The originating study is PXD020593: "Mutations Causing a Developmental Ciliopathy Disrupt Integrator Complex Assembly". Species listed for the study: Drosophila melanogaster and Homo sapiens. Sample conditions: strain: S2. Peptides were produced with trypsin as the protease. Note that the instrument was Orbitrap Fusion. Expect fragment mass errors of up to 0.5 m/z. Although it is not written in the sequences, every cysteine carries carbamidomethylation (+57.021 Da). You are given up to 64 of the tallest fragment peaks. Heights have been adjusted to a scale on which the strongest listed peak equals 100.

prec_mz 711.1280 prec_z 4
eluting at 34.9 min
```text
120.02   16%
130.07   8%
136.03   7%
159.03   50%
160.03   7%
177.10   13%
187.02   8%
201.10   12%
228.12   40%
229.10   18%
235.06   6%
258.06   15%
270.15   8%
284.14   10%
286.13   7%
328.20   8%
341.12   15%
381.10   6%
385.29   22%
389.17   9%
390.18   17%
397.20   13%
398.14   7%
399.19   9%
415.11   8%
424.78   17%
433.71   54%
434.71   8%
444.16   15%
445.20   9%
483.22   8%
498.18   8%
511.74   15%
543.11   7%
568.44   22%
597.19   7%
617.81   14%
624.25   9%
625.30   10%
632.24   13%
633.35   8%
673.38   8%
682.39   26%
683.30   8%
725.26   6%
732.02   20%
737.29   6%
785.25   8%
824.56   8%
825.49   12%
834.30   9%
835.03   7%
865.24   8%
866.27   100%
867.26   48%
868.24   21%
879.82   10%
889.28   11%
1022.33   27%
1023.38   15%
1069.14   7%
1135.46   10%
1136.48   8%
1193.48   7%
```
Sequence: INLPGELGAAEGAWVEVIGVPHGADTLR [0.99]
Modifications: none; Calculated mass: 2840.4821 Da; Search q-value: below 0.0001; Protein's organism: Drosophila melanogaster; Observed mass: 2840.483 Da
Matched peaks:
866.27 y8
433.71 y8^2+
159.03 imm. W
867.26 y8 isotope
228.12 b2
1022.33 y10
682.39 y13^2+
385.29 y7^2+
732.02 y14^2+
341.12 b3
511.74 y10^2+
1023.38 y10 isotope
617.81 y12^2+
632.24 y6
889.28 y17^2+
1135.46 y11
624.25 b6
389.17 y3
483.22 y9^2+
865.24 b9
270.15 y2-18
1136.48 y11 isotope
1193.48 b13
737.29 b7